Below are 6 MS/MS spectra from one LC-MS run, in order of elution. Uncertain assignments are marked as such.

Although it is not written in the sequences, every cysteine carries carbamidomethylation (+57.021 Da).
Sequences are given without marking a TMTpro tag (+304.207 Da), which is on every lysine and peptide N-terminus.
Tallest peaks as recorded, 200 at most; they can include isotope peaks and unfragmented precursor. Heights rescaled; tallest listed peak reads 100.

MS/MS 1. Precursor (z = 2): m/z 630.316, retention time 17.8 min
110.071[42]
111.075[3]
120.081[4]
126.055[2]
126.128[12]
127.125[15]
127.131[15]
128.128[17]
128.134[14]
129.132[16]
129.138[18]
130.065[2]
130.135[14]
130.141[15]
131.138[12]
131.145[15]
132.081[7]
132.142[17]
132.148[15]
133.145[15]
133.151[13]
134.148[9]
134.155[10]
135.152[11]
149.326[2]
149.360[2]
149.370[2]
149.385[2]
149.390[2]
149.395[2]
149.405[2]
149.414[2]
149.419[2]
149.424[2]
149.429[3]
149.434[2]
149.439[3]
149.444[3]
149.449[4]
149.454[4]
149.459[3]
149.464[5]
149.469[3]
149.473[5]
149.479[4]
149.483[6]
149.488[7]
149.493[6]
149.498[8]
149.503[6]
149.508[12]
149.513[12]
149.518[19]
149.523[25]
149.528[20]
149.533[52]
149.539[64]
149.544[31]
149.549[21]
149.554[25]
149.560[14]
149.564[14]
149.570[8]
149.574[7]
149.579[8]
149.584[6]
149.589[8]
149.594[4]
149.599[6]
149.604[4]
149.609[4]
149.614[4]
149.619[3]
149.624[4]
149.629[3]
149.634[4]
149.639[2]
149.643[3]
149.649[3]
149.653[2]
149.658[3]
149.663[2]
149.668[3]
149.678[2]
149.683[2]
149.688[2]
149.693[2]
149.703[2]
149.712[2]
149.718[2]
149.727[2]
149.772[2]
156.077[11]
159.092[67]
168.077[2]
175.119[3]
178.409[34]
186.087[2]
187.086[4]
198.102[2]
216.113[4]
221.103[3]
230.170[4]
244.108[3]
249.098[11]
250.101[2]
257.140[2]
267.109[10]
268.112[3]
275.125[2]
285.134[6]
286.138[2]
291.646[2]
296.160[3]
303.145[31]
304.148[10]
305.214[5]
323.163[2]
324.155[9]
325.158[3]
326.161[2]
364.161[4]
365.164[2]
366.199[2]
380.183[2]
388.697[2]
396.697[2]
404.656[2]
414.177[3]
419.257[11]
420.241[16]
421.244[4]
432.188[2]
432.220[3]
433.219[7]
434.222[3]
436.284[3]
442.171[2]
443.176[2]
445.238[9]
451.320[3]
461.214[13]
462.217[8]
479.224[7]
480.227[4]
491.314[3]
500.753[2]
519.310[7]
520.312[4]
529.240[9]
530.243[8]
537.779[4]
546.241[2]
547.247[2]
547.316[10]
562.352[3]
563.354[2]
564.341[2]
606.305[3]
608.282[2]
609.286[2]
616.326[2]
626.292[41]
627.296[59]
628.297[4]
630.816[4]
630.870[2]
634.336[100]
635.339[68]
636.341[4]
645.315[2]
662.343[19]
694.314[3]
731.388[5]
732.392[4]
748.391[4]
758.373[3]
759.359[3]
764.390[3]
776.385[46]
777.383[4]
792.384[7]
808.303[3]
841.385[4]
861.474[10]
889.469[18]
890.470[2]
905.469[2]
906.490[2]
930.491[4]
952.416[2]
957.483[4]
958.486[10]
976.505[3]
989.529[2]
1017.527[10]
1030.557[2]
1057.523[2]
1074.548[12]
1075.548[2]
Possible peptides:
  DVDPPEHF, good
Ion assignments: 303.145 y2+, 432.188 y3+, 529.240 y4+, 626.292 y5+, 420.241 b1+, 519.310 b2+, 634.336 b3+, 731.388 b4+, 957.483 b6+, 285.134 y2-H2O+, 414.177 y3-H2O+, 608.282 y5-H2O+, 616.326 b3-H2O+, 491.314 a2+, 324.155 int. PPE, 364.161 int. PEH, 461.214 int. PPEH, 110.071 immonium H, 120.081 immonium F, 305.214 whole tag, 126.128 reporter ion, 127.125 reporter ion, 127.131 reporter ion, 128.128 reporter ion, 128.134 reporter ion, 129.132 reporter ion, 129.138 reporter ion, 130.135 reporter ion, 130.141 reporter ion, 131.138 reporter ion, 131.145 reporter ion, 132.142 reporter ion, 132.148 reporter ion, 133.145 reporter ion, 133.151 reporter ion, 134.148 reporter ion, 134.155 reporter ion, 135.152 reporter ion, 111.075 immonium H 13C, 286.138 y2-H2O+ 13C, 304.148 y2+ 13C, 325.158 int. PPE 13C, 365.164 int. PEH 13C, 421.244 b1+ 13C, 462.217 int. PPEH 13C, 520.312 b2+ 13C, 635.339 b3+ 13C, 636.341 b3+ 13C2, 732.392 b4+ 13C

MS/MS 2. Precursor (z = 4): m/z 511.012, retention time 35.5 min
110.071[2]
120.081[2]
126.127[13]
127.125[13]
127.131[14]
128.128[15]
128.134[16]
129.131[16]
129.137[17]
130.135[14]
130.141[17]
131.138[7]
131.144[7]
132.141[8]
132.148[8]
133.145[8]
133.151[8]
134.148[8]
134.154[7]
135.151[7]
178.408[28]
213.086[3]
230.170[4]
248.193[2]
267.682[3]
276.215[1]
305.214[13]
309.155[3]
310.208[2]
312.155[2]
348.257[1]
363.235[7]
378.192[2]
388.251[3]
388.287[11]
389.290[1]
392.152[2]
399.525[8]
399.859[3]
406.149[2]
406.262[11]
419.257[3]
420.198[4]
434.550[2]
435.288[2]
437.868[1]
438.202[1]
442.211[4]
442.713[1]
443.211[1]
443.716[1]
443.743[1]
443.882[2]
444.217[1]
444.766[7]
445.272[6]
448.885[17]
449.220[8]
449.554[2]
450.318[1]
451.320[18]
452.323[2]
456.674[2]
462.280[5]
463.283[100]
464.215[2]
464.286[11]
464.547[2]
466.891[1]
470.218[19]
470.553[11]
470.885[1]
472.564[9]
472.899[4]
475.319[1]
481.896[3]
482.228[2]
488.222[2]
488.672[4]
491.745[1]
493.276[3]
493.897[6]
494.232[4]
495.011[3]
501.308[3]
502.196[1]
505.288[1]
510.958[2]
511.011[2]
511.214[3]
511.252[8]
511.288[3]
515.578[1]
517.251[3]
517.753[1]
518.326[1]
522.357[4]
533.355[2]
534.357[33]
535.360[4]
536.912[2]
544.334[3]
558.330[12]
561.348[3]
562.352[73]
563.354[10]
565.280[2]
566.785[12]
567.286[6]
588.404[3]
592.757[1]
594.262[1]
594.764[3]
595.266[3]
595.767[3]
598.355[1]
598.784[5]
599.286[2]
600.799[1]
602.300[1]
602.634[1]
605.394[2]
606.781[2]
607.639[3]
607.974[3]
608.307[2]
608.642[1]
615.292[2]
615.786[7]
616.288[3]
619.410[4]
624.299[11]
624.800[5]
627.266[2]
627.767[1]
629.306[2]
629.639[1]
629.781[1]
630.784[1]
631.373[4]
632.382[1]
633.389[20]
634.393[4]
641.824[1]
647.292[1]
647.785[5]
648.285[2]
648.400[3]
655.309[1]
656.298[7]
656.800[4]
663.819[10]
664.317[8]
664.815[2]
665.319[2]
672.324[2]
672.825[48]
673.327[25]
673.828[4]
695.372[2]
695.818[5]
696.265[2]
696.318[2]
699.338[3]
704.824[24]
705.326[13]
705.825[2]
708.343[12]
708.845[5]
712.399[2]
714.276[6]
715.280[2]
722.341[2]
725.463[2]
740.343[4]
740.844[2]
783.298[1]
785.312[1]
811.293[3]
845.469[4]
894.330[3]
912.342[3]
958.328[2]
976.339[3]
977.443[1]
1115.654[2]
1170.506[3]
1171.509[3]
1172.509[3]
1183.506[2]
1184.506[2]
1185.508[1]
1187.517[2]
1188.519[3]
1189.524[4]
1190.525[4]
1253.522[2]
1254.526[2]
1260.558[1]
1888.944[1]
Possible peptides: not identified

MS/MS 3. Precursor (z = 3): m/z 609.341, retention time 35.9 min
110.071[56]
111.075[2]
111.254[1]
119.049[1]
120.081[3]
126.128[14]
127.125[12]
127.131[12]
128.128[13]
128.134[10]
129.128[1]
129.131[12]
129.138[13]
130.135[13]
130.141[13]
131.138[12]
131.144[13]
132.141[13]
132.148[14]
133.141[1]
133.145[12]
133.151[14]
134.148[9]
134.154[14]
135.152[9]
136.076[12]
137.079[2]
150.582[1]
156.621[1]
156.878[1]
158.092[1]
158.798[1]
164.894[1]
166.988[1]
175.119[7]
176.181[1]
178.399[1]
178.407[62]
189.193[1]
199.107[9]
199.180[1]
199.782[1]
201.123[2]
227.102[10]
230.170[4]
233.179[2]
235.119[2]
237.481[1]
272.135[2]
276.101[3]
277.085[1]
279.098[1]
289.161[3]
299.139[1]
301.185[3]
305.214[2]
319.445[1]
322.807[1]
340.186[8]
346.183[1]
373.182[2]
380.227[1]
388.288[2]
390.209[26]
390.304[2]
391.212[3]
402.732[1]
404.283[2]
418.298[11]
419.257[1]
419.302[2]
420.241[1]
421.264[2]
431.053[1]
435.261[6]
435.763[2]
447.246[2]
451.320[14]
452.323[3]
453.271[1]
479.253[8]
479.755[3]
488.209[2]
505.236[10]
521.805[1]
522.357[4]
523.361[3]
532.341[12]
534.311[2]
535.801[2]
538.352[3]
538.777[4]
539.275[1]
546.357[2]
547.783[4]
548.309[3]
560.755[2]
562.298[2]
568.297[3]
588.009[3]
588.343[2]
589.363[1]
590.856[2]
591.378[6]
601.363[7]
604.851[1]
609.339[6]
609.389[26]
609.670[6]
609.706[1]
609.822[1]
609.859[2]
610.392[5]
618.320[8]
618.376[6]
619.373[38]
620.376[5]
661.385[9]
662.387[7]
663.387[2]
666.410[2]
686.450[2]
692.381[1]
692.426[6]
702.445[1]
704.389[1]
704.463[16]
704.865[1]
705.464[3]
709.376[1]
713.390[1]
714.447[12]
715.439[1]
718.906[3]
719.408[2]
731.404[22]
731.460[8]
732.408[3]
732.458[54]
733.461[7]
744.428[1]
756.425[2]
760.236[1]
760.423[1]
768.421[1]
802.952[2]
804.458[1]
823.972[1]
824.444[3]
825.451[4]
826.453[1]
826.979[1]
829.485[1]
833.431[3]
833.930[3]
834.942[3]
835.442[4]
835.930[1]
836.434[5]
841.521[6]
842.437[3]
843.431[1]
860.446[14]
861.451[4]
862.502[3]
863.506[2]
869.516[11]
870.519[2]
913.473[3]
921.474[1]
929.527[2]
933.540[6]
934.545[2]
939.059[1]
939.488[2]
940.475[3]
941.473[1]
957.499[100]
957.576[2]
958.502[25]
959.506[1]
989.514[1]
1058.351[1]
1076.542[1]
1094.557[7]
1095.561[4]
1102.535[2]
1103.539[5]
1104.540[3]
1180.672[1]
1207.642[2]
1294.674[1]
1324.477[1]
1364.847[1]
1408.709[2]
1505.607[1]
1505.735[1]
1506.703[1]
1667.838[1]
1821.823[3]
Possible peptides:
  INSLHPELLDTNR, firm
Ion assignments: 175.119 y1+, 289.161 y2+, 390.209 y3+, 505.236 y4+, 618.320 y5+, 731.404 y6+, 860.446 y7+, 957.499 y8+, 479.253 y8++, 1094.557 y9+, 547.783 y9++, 1207.642 y10+, 1294.674 y11+, 1408.709 y12+, 704.865 y12++, 418.298 b1+, 532.341 b2+, 619.373 b3+, 732.458 b4+, 869.516 b5+, 435.261 b5++, 548.309 b7++, 604.851 b8++, 718.906 b10++, 158.092 y1-NH3+, 272.135 y2-NH3+, 373.182 y3-NH3+, 488.209 y4-NH3+, 713.390 y6-H2O+, 842.437 y7-H2O+, 939.488 y8-H2O+, 940.475 y8-NH3+, 1076.542 y9-H2O+, 538.777 y9-H2O++, 601.363 b3-H2O+, 714.447 b4-H2O+, 760.423 b11-H2O++, 390.304 a1+, 591.378 a3+, 704.463 a4+, 841.521 a5+, 609.339 prec+++, 199.107 int. PE-CO, 201.123 int. SL, 227.102 int. PE, 235.119 int. HP, 340.186 int. PEL, 453.271 int. PELL, 568.297 int. PELLD, 110.071 immonium H, 305.214 whole tag, 126.128 reporter ion, 127.125 reporter ion, 127.131 reporter ion, 128.128 reporter ion, 128.134 reporter ion, 129.128 reporter ion, 129.131 reporter ion, 129.138 reporter ion, 130.135 reporter ion, 130.141 reporter ion, 131.138 reporter ion, 131.144 reporter ion, 132.141 reporter ion, 132.148 reporter ion, 133.141 reporter ion, 133.145 reporter ion, 133.151 reporter ion, 134.148 reporter ion, 134.154 reporter ion, 135.152 reporter ion, 111.075 immonium H 13C, 391.212 y3+ 13C, 419.302 b1+ 13C, 435.763 b5++ 13C, 479.755 y8++ 13C, 539.275 y9-H2O++ 13C, 609.670 prec+++ 13C, 620.376 b3+ 13C, 705.464 a4+ 13C, 719.408 b10++ 13C, 732.408 y6+ 13C, 733.461 b4+ 13C, 861.451 y7+ 13C, 870.519 b5+ 13C, 941.473 y8-NH3+ 13C, 958.502 y8+ 13C, 959.506 y8+ 13C2, 1095.561 y9+ 13C

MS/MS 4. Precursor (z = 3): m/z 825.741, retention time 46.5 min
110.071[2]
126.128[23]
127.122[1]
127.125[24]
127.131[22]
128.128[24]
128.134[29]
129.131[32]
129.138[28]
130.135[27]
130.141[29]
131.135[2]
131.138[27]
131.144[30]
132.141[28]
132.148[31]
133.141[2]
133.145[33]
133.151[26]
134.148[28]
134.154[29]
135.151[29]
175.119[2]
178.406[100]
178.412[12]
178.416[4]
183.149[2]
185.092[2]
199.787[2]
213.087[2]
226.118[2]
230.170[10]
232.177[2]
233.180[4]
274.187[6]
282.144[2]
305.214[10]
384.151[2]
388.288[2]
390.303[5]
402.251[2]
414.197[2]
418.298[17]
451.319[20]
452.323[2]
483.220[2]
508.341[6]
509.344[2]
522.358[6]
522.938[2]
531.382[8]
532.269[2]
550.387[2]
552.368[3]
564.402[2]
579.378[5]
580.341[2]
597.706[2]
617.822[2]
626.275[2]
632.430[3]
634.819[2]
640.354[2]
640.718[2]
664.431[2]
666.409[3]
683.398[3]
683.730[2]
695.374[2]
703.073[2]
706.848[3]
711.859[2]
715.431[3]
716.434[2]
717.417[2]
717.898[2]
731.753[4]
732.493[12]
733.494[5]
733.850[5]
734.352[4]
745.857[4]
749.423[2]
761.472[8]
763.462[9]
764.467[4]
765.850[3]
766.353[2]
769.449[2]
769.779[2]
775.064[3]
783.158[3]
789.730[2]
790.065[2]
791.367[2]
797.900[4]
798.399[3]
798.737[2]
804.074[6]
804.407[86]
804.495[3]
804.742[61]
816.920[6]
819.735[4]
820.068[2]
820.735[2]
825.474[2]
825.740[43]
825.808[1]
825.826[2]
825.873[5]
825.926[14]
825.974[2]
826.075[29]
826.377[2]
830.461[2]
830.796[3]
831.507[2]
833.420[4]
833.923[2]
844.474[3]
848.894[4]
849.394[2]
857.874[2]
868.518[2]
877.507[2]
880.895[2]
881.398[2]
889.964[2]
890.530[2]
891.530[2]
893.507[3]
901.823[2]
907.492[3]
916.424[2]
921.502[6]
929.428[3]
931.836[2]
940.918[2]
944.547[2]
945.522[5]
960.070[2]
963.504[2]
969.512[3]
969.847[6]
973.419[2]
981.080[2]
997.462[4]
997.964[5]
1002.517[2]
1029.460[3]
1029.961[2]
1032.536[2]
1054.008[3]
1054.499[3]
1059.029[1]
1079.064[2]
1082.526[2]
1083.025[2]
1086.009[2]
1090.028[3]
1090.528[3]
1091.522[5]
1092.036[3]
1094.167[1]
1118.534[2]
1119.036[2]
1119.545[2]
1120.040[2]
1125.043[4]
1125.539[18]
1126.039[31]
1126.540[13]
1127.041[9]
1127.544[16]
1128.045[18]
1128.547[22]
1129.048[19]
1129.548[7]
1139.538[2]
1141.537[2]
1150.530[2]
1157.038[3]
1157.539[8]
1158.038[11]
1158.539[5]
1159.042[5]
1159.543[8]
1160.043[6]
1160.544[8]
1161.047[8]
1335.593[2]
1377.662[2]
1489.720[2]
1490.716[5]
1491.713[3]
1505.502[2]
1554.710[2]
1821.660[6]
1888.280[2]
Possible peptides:
  LLTECPPMM[+15.9949]DTEYTK + a sodium ion in place of a proton (+21.982 Da) (site open), tentative
  LLTECPPM[+15.9949]MDTEYTK with a sodium ion in place of a proton (+21.982 Da); the site is not settled, speculative
The site of the modification is ambiguous.
Ion assignments (best match): 451.319 y1+, 552.368 y2+, 715.431 y3+, 844.474 y4+, 945.522 y5+, 1082.526 y6+, 1554.710 y10+, 857.874 y11++, 1029.460 y14++, 418.298 b1+, 531.382 b2+, 632.430 b3+, 761.472 b4+, 921.502 b5+, 1490.716 y10-CH4SO+, 825.873 y11-CH4SO++, 997.462 y14-CH4SO++, 390.303 a1+, 893.507 a5+, 804.407 prec-CH4SO+++, 819.735 prec-H2O+++, 825.740 prec+++, 305.214 whole tag, 126.128 reporter ion, 127.122 reporter ion, 127.125 reporter ion, 127.131 reporter ion, 128.128 reporter ion, 128.134 reporter ion, 129.131 reporter ion, 129.138 reporter ion, 130.135 reporter ion, 130.141 reporter ion, 131.135 reporter ion, 131.138 reporter ion, 131.144 reporter ion, 132.141 reporter ion, 132.148 reporter ion, 133.141 reporter ion, 133.145 reporter ion, 133.151 reporter ion, 134.148 reporter ion, 134.154 reporter ion, 135.151 reporter ion, 452.323 y1+ 13C, 716.434 y3+ 13C, 804.742 prec-CH4SO+++ 13C, 820.068 prec-H2O+++ 13C, 997.964 y14-CH4SO++ 13C, 1029.961 y14++ 13C, 1491.713 y10-CH4SO+ 13C

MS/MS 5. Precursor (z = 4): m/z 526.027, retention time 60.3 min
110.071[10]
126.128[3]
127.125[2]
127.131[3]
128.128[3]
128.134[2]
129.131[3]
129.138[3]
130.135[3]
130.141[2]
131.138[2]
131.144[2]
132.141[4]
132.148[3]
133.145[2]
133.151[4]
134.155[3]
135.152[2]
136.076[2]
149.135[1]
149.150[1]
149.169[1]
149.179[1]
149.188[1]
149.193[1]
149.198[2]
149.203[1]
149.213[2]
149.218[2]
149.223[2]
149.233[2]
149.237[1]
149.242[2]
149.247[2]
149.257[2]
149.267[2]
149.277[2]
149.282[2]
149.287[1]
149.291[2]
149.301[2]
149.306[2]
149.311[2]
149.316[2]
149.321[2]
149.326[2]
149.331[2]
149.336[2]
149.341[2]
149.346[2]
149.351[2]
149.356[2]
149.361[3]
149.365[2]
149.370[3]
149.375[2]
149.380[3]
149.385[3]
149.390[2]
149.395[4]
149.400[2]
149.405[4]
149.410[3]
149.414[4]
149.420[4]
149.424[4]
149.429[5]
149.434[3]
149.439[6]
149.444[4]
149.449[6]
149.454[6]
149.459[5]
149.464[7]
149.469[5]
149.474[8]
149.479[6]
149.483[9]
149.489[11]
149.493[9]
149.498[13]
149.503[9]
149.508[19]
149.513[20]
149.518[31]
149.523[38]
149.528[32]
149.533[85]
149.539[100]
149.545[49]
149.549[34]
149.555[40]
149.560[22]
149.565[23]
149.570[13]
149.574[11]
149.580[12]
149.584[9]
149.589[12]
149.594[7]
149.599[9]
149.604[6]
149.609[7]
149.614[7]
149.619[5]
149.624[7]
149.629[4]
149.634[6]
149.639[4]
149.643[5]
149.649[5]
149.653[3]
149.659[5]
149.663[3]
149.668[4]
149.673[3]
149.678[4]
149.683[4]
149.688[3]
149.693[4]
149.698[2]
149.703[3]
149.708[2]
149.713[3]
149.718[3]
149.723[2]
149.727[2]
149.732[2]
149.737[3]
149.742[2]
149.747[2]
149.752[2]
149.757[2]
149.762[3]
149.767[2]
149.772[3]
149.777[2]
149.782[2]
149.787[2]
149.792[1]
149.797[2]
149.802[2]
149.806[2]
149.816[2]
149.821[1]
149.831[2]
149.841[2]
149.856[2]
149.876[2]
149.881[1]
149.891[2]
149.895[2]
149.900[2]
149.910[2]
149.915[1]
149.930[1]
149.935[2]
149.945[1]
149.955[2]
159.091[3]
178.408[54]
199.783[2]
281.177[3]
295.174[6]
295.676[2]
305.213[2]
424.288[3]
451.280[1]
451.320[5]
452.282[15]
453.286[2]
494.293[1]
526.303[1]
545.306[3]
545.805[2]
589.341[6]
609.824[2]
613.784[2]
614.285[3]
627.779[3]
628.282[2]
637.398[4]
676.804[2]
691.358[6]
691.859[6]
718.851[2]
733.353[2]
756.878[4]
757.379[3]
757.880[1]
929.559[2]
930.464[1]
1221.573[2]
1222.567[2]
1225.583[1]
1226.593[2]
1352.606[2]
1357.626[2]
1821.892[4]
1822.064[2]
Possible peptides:
  FHMYEGYPLWK with a sodium ion in place of a proton (+21.982 Da); the site is not settled, tentative
Ion assignments: 451.320 y1+, 637.398 y2+, 609.824 y7++, 691.358 y8++, 756.878 y9++, 452.282 b1+, 589.341 b2+, 295.174 b2++, 627.779 b7++, 424.288 a1+, 110.071 immonium H, 136.076 immonium Y, 159.091 immonium W, 305.213 whole tag, 126.128 reporter ion, 127.125 reporter ion, 127.131 reporter ion, 128.128 reporter ion, 128.134 reporter ion, 129.131 reporter ion, 129.138 reporter ion, 130.135 reporter ion, 130.141 reporter ion, 131.138 reporter ion, 131.144 reporter ion, 132.141 reporter ion, 132.148 reporter ion, 133.145 reporter ion, 133.151 reporter ion, 134.155 reporter ion, 135.152 reporter ion, 295.676 b2++ 13C, 453.286 b1+ 13C, 628.282 b7++ 13C, 691.859 y8++ 13C, 757.379 y9++ 13C, 757.880 y9++ 13C2

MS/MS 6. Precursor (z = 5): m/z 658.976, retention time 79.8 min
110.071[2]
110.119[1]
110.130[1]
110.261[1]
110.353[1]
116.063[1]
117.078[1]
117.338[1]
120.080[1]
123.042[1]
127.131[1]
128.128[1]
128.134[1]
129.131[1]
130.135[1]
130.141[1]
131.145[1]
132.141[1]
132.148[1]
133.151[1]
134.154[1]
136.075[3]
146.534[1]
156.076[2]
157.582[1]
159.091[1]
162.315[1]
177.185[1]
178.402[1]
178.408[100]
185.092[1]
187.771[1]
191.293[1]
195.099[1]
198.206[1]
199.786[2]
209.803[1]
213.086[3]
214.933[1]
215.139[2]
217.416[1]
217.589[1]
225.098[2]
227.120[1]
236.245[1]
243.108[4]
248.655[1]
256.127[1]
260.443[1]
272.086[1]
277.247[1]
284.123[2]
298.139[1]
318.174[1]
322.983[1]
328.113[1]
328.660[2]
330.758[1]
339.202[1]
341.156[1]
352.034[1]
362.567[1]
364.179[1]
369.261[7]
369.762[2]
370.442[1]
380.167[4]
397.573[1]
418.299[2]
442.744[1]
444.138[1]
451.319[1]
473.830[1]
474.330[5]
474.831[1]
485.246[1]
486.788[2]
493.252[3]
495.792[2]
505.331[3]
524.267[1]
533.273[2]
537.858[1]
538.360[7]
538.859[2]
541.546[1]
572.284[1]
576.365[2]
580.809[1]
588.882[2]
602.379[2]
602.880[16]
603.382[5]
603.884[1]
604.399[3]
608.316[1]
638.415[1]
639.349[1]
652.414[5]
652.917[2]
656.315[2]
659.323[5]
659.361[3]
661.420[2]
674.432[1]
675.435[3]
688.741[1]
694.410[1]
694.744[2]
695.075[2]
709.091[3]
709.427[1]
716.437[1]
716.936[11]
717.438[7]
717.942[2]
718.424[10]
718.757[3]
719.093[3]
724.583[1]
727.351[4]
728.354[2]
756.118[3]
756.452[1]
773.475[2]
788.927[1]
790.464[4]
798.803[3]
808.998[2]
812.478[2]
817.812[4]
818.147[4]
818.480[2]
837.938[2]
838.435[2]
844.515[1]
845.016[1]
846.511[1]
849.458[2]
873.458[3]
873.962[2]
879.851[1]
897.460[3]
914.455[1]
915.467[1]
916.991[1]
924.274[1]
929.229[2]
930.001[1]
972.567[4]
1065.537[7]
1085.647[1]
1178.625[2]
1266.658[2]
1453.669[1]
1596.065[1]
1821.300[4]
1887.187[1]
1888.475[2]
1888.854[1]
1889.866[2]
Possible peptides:
  KPLQEVEIAAVTHGALQGLAYLHSH, firm
Ion assignments: 156.076 y1+, 243.108 y2+, 380.167 y3+, 493.252 y4+, 656.315 y5+, 328.660 y5++, 727.351 y6+, 364.179 y6++, 897.460 y8+, 1266.658 y12+, 837.938 y16++, 873.458 y17++, 930.001 y18++, 369.261 b1++, 474.330 b3++, 538.360 b4++, 602.880 b5++, 652.414 b6++, 716.936 b7++, 773.475 b8++, 808.998 b9++, 844.515 b10++, 694.744 b14+++, 718.424 b15+++, 756.118 b16+++, 798.803 b17+++, 817.812 b18+++, 225.098 y2-H2O+, 339.202 int. PLQ, 110.071 immonium H, 136.075 immonium Y, 127.131 reporter ion, 128.128 reporter ion, 128.134 reporter ion, 129.131 reporter ion, 130.135 reporter ion, 130.141 reporter ion, 131.145 reporter ion, 132.141 reporter ion, 132.148 reporter ion, 133.151 reporter ion, 134.154 reporter ion, 369.762 b1++ 13C, 474.831 b3++ 13C, 538.859 b4++ 13C, 603.382 b5++ 13C, 603.884 b5++ 13C2, 652.917 b6++ 13C, 695.075 b14+++ 13C, 717.438 b7++ 13C, 717.942 b7++ 13C2, 718.757 b15+++ 13C, 719.093 b15+++ 13C2, 728.354 y6+ 13C, 756.452 b16+++ 13C, 818.147 b18+++ 13C, 818.480 b18+++ 13C2, 838.435 y16++ 13C, 845.016 b10++ 13C, 873.962 y17++ 13C

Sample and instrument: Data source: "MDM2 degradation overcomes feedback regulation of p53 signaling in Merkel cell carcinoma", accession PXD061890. This sample is of Homo sapiens origin. Protease for the digest: trypsin. Fragment spectra were generated by HCD and measured on Orbitrap Fusion Lumos.